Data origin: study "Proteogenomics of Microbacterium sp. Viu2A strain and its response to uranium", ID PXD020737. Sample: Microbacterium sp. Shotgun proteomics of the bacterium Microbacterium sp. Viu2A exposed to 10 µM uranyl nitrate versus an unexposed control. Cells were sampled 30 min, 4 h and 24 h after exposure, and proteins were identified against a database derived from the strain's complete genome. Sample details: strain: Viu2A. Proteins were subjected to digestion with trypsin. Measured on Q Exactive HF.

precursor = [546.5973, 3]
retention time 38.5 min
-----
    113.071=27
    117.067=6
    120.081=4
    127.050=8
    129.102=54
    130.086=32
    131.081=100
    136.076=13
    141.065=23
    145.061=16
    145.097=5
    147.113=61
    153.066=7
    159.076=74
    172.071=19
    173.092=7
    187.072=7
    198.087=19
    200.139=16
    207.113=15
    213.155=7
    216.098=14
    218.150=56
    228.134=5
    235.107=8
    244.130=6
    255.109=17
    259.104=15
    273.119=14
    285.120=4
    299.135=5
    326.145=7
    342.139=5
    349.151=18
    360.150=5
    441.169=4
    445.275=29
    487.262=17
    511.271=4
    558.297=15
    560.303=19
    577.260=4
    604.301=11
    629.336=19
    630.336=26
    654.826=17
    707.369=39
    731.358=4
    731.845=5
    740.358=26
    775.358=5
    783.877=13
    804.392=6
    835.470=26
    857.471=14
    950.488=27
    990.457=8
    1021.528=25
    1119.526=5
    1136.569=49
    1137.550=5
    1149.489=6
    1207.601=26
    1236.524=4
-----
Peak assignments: 131.081: a(2), 159.076: b(2), 147.113: y(1), 218.150: y(2), 129.102: y(1)-H2O, 1136.569: y(10), 707.369: y(6), 130.086: y(1)-NH3, 445.275: y(4), 950.488: y(8), 835.470: y(7), 740.358: y(14)²⁺, 1207.601: y(11), 1021.528: y(9), 141.065: b(2)-H2O, 198.087: b(3)-H2O, 172.071: GN internal, 560.303: y(5), 255.109: GNT-H2O internal, 654.826: y(12)²⁺, 200.139: y(2)-H2O, 145.061: SG internal, 259.104: SGN internal, 273.119: GNT internal, 216.098: b(3), 783.877: y(15)²⁺, 604.301: y(11)²⁺, 127.050: SG-H2O internal, 173.092: TA internal, 187.072: AD internal, 117.067: SG-CO internal, 244.130: DK internal, 228.134: NL internal, 731.845: y(14)-NH3²⁺, 775.358: y(15)-NH3²⁺, 360.150: SGNT internal, 1119.526: y(10)-NH3, 145.097: TA-CO internal, 120.081: Imm-F, 511.271: y(9)²⁺, 731.358: y(14)-H2O²⁺
Candidate sequences:
  ASGNTADADKFDNLAK (confidence 0.99)
Chemical formula: C68H108N20O27
Precursor mass error: +0.5 ppm
Bonds covered: 14 of 15
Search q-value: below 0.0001
Order not shown by the fragments: N13-L14